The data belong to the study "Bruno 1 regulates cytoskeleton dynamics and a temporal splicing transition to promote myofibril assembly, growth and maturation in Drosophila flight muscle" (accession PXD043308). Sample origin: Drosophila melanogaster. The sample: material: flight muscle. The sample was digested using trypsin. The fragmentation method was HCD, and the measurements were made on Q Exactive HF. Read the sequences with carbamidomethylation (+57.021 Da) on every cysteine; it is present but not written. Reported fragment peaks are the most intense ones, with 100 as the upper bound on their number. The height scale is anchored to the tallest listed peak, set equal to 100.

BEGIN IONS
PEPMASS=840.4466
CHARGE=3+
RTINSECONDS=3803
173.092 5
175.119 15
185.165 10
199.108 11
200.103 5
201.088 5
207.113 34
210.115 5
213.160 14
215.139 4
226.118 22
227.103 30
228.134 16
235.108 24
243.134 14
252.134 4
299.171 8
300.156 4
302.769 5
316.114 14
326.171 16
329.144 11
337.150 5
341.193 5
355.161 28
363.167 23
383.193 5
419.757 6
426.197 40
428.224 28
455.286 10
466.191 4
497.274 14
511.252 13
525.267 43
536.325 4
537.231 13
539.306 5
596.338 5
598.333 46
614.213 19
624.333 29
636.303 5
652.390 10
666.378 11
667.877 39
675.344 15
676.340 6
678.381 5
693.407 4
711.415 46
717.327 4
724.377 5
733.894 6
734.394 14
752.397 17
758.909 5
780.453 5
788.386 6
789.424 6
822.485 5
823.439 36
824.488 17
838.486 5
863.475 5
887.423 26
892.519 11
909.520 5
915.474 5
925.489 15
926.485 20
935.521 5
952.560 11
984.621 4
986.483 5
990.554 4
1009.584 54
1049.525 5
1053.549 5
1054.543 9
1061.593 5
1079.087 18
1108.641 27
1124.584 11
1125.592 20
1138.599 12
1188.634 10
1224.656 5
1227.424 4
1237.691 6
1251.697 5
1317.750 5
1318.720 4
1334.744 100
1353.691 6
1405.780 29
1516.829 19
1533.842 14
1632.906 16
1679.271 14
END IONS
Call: YAQPQEAVVQAPEVGQILGISGHK (confidence 99%)
Chemical formula: C112H179N31O35; Intensity explained: 63%; Bond coverage: 15 of 23; Protein match: Glutactin (Glt, P33438); Protein's organism: Drosophila melanogaster; Order not fixed by the main ion series: Y1-A2, P4-E6, A7-V8, Q16-I17, G19-I20, G22-K24
Assigned peaks: 341.193 y3 +GHK; 428.224 y4 +S; 598.333 y6 +GI; 711.415 y7 +L; 952.560 y9 +QI; 1009.584 y10 +G; 1108.641 y11 +V; 1237.691 y12 +E; 1334.744 y13 +P; 667.877 y13 2+; 1405.780 y14 +A; 1533.842 y15 +Q; 1632.906 y16 +V; 1079.087 y21 2+; 235.108 b2 +YA; 363.167 b3 +Q; 717.327 b6 +PQE; 887.423 b8 +AV; 986.483 b9 +V; 693.407 y7-H2O; 935.521 y9-NH3; 1516.829 y15-NH3; 758.909 y15-NH3 2+; 207.113 a2; 173.092 internal EA-CO; 199.108 internal PE-CO; 200.103 internal AQ; 201.088 internal EA; 226.118 internal QP; 227.103 internal PE; 228.134 internal VQ; 299.171 internal VQA; 300.156 internal EAV; 326.171 internal PEV; 329.144 internal QEA; 337.150 internal PQE-H2O; 355.161 internal PQE; 383.193 internal PEVG; 426.197 internal PQEA; 511.252 internal PEVGQ; 525.267 internal PQEAV; 624.333 internal PQEAVV